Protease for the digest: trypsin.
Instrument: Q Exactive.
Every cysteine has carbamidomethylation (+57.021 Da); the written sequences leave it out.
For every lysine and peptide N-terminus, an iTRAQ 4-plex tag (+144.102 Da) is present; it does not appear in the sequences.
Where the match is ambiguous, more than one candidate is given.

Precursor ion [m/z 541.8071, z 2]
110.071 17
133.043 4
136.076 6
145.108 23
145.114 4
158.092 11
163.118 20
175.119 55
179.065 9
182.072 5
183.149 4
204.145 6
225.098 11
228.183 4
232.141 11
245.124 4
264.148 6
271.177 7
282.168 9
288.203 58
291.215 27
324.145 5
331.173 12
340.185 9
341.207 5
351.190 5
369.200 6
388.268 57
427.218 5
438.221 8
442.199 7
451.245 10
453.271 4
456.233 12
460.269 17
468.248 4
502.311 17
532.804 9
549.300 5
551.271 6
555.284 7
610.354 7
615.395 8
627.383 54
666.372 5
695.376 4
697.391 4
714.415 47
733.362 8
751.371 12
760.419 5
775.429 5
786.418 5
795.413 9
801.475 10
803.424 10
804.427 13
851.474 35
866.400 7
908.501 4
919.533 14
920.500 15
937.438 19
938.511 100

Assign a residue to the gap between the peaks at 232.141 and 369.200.
Delta = 137.059; match: histidine (H) (residue mass 137.059).

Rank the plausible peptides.
SHSPIELR (99%)

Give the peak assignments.
y1 at 175.12, y2 at 288.20, y5 at 627.38, y6 at 714.42, y7 at 851.47, b1 at 232.14, b2 at 369.20, b3 at 456.23, b5 at 666.37, b6 at 795.41, b7 at 908.50, y1-NH3 at 158.09, y2-NH3 at 271.18, y5-NH3 at 610.35, y6-NH3 at 697.39, b2-H2O at 351.19, b3-H2O at 438.22, a1 at 204.15, a2 at 341.21, precursor-H2O++ at 532.80, int. HS at 225.10, int. PIE at 340.19, int. SPIE at 427.22, int. PIEL at 453.27, H immonium at 110.07, cleaved tag at 145.11